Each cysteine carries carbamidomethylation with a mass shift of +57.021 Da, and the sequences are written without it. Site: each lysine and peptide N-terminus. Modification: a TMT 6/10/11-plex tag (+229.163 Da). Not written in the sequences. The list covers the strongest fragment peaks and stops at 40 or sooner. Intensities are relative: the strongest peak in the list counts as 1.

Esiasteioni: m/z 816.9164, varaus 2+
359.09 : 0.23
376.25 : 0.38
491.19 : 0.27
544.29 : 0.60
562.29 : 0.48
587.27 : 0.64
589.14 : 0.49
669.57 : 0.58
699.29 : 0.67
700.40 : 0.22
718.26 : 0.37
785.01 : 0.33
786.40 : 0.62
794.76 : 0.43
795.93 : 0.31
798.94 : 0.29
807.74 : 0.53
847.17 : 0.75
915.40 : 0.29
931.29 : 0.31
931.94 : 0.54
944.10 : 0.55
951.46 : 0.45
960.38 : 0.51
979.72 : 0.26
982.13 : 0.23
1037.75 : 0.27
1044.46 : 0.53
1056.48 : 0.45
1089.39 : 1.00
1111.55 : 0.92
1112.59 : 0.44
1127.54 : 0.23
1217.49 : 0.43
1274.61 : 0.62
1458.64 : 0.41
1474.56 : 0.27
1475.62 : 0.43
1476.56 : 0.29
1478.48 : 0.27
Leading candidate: ETEEELEQLQR
Assignment confidence: 99%
Modifications: only the fixed ones; Theoretical neutral mass: 1631.8205 Da; Mass error: -1.4 ppm
Peak labels:
1089.39,b7
847.17,b5
587.27,y9^2
786.40,y6
1274.61,y10
544.29,y4
1044.46,y8
807.74,p-H2O^2
960.38,b6
589.14,b3
1217.49,b8
1458.64,b10
718.26,b4
915.40,y7
359.09,b1

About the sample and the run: The sample analysed here came from Sus scrofa domesticus. Experimental condition: material: lung tissue; tmt mix: control and hydrogen sulfide inhalation lung samples; fraction: fraction 4. Cleaved with trypsin. For these measurements the instrument was Orbitrap Fusion Lumos and fragmentation was done by CID. The fragment scans are low resolution (about ±0.5 m/z).